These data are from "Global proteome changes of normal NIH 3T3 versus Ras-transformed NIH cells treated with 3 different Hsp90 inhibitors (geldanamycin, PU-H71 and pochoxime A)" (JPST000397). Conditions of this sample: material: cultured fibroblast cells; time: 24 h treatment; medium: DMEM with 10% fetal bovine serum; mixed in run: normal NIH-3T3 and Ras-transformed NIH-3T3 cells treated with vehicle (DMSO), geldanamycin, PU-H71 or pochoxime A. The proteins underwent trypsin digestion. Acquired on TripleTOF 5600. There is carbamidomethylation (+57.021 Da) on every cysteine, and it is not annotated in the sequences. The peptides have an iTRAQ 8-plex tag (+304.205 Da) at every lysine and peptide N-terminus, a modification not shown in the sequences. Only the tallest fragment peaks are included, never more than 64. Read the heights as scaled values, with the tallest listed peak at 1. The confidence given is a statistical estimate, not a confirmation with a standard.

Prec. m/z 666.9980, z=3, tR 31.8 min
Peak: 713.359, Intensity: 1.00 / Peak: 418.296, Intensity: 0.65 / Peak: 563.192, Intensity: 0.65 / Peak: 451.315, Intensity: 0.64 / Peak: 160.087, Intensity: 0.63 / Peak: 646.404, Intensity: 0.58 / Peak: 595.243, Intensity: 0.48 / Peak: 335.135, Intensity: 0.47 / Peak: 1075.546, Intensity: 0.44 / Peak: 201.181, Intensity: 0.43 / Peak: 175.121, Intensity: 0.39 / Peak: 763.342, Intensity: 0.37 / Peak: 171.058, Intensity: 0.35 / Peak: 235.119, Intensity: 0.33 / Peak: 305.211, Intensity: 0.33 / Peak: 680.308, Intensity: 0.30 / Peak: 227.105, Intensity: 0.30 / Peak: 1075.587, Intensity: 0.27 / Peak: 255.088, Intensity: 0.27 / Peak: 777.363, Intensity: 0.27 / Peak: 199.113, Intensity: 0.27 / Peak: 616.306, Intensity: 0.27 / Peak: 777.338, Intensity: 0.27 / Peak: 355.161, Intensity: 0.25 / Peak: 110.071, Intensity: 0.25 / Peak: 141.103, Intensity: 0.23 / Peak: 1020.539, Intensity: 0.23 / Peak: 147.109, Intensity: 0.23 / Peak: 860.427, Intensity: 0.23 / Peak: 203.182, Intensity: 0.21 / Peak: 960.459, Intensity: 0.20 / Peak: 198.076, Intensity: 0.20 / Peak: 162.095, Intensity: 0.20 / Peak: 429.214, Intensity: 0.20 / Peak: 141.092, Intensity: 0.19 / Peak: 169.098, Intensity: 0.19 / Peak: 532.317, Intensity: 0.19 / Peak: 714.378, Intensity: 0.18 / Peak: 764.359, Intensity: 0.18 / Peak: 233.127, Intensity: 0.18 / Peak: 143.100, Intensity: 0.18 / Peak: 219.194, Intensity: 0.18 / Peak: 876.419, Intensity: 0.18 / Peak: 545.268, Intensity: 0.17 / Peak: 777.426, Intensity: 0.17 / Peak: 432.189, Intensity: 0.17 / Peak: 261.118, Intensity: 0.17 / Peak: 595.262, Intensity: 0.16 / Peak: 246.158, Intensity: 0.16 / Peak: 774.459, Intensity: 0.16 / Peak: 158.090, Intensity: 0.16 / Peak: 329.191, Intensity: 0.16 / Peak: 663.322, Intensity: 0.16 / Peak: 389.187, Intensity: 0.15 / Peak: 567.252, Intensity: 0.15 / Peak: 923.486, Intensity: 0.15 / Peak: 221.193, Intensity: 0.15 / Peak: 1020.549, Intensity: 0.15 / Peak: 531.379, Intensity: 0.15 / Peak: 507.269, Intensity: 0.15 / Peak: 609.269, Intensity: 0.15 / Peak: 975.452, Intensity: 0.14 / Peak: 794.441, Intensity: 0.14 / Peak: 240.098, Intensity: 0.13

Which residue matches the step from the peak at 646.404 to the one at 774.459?
Gap 128.055: glutamine (Q), residue mass 128.059.

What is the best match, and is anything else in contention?
ILDQGEDFPASEM(ox)AR
Match probability: 90%

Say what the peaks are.
175.121	y1 +R
246.158	y2 +A
609.269	y5 +SEM(ox)
680.308	y6 +A
777.363	y7 +P
389.187	y7(2+)
418.296	b1 +I
531.379	b2 +L
646.404	b3 +D
774.459	b4 +Q
1075.546	b7 +GED
158.090	y1-17
545.268	y5-64
616.306	y6-64
713.359	y7-64
860.427	y8-64
975.452	y9-64

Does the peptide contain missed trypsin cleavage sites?
No missed cleavages.

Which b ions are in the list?
b1, b2, b3, b4 and b7.